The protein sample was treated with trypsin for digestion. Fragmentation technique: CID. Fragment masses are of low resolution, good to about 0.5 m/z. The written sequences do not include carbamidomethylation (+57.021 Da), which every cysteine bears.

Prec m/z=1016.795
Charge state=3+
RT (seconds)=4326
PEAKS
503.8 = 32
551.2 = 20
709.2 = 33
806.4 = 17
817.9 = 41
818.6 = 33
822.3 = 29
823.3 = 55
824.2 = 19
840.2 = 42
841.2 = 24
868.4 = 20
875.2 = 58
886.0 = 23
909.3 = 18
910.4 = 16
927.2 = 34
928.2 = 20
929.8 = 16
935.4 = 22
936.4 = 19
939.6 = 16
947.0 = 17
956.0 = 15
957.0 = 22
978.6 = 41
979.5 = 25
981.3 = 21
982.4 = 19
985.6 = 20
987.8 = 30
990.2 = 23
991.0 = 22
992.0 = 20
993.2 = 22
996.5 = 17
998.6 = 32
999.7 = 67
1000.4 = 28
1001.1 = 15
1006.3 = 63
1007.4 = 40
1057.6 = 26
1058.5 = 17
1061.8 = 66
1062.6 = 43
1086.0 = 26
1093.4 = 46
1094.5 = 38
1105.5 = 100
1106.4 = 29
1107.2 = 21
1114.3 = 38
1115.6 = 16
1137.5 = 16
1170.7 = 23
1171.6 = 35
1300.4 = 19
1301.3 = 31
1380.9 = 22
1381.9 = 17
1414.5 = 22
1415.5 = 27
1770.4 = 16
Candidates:
1. YGANVDGYSPIYNPEEWSPSGDVYVGGR (0.90)
Intensity explained: 41% | Bonds covered: 11 of 27 | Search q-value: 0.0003 | Observed mass: 3047.363 Da
Annotated peaks: 503.8 [y10^2+], 551.2 [y5], 817.9 [y15^2+], 822.3 [y8], 840.2 [b8], 841.2 [b8 isotope], 875.2 [y16^2+], 909.3 [y9], 927.2 [b9], 928.2 [b9 isotope], 978.6 [b17^2+], 1006.3 [y10], 1007.4 [y10 isotope], 1093.4 [y11], 1094.5 [y11 isotope], 1105.5 [y20^2+], 1114.3 [b20^2+], 1137.5 [b11], 1300.4 [b12], 1380.9 [b25^2+], 1414.5 [b13 or y26^2+]